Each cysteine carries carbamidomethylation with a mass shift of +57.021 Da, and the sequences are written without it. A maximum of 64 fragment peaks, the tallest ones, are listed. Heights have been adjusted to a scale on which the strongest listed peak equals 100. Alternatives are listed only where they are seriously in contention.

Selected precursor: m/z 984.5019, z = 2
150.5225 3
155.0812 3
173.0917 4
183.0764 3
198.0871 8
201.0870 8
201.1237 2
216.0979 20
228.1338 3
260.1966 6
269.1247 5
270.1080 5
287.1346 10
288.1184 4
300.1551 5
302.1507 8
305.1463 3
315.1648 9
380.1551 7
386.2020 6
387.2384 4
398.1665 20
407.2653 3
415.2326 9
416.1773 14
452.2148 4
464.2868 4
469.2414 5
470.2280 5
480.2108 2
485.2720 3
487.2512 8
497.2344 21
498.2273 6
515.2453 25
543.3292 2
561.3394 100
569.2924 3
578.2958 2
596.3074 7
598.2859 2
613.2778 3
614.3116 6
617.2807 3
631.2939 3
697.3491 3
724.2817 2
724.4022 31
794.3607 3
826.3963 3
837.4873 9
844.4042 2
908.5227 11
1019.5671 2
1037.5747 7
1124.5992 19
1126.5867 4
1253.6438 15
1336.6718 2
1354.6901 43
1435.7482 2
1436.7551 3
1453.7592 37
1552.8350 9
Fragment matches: 260.1966 -> y_2 +IK, 407.2653 -> y_3 +F, 464.2868 -> y_4 +G, 561.3394 -> y_5 +P, 724.4022 -> y_6 +Y, 837.4873 -> y_7 +L, 908.5227 -> y_8 +A, 1037.5747 -> y_9 +E, 1124.5992 -> y_10 +S, 1253.6438 -> y_11 +E, 1354.6901 -> y_12 +T, 1453.7592 -> y_13 +V, 1552.8350 -> y_14 +V, 201.0870 -> b_2 +EA, 288.1184 -> b_3 +S, 416.1773 -> b_4 +Q, 515.2453 -> b_5 +V, 614.3116 -> b_6 +V, 844.4042 -> b_8 +TE, 1336.6718 -> y_12-H2O, 1435.7482 -> y_13-H2O, 183.0764 -> b_2-H2O, 270.1080 -> b_3-H2O, 398.1665 -> b_4-H2O, 497.2344 -> b_5-H2O, 596.3074 -> b_6-H2O, 697.3491 -> b_7-H2O, 826.3963 -> b_8-H2O, 173.0917 -> a_2, 487.2512 -> a_5, 155.0812 -> internal PG, 198.0871 -> internal SQ-H2O, 201.1237 -> internal VT, 216.0979 -> internal SQ, 228.1338 -> internal QV, 269.1247 -> internal ASQ-H2O, 287.1346 -> internal ASQ, 302.1507 -> internal PGF, 315.1648 -> internal SQV, 386.2020 -> internal ASQV, 415.2326 -> internal PGFI, 1436.7551 -> y_13-H2O 13C
Sequences that fit: {"EASQVVTESEALYPGFIK": "99%"}
PTMs: none; Molecular formula: C89H138N20O30; Mass error: +0.2 ppm; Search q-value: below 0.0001; Protein match: Succinyl-CoA ligase alpha subunit (sucD1, O67729); Taxon: Aquifex aeolicus

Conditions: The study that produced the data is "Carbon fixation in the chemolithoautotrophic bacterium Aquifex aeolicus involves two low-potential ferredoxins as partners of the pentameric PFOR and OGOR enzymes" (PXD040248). The biological material was derived from Aquifex aeolicus. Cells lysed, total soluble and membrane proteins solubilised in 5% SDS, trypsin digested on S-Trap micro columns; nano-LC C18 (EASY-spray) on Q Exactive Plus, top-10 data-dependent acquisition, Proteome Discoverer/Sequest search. Sample details: strain: VF5; material: cells; medium: SME mineral medium with H2/CO2 and thiosulfate; time: late exponential phase; extract: soluble fraction. Proteolysis: trypsin. Acquired with HCD fragmentation.